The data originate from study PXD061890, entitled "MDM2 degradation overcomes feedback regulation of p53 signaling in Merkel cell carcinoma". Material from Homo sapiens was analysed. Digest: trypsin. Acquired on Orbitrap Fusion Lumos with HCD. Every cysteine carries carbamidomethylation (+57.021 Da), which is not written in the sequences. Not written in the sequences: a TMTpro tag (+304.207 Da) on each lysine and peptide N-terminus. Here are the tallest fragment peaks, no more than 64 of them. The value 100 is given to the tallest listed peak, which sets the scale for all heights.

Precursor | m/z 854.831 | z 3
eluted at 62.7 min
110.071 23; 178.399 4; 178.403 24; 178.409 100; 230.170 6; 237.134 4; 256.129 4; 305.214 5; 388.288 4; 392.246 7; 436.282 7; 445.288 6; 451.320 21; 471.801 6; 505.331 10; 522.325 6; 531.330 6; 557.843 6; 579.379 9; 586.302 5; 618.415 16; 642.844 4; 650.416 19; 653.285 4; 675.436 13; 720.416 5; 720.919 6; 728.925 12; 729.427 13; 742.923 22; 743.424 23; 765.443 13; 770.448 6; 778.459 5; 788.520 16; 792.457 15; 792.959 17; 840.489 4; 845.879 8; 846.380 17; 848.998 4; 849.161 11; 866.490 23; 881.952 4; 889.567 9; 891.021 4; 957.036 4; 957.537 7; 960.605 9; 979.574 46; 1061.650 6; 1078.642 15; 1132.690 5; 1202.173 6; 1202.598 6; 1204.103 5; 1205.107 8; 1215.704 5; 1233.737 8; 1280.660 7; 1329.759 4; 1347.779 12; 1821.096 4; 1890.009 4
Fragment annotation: {"110.07": "Imm-H", "237.13": "internal HV", "305.21": "cleaved tag", "392.25": "b1", "451.32": "y1", "505.33": "b2", "579.38": "y2", "618.42": "b3", "650.42": "y3", "675.44": "b4", "742.92": "b12++", "743.42": "b12++ M+1", "765.44": "y4", "788.52": "b5", "792.46": "b13++", "792.96": "b13++ M+1", "840.49": "b14-NH3++", "849.00": "b14++", "849.16": "precursor-NH3+++", "866.49": "y5", "889.57": "b6", "957.04": "b16++", "957.54": "b16++ M+1", "960.61": "b7", "979.57": "y6", "1061.65": "b8", "1078.64": "y7", "1132.69": "b9", "1215.70": "y8", "1233.74": "b10", "1347.78": "b11"}
First choice: SLIGLTATATNHVLTDAQK
Certainty: confident
Calculated monoisotopic mass: 2561.4674 Da; Explained intensity: 56%; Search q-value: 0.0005; From protein: ATP-dependent DNA helicase Q1 (RECQL, P46063)